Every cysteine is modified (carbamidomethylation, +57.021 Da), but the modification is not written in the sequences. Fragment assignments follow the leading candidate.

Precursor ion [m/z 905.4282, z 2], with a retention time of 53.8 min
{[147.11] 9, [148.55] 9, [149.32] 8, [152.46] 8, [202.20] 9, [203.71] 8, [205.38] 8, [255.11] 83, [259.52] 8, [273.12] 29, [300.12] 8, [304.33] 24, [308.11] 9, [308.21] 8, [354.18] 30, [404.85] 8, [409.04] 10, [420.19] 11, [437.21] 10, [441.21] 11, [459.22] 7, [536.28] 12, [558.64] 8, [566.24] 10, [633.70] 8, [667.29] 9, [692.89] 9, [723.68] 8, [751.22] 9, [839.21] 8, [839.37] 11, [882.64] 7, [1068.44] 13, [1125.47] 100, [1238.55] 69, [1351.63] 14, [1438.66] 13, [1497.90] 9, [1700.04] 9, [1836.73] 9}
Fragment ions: 147.11 [y_1+], 255.11 [b_3-H2O+], 273.12 [b_3+], 354.18 [b_4-H2O+], 441.21 [b_5-H2O+], 459.22 [b_5+], 566.24 [y_4+], 667.29 [y_5+], 839.37 [y_7+], 1068.44 [y_10+], 1125.47 [y_11+], 1238.55 [y_12+], 1351.63 [y_13+], 1438.66 [y_14+]
Ranking:
1. NGTVSIIGGGDTATCCVK - 0.99
PTMs: only the fixed ones
Theoretical neutral mass: 1808.8397 Da
Error: +1.2 ppm
Bonds covered: 10 of 17
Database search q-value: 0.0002
Measured neutral mass: 1808.842 Da
Residues the ladder does not order: N1-T3, G9-D11, T12-A13, C15-V17

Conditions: Proteolysis was carried out with trypsin. MS/MS acquired on Q Exactive.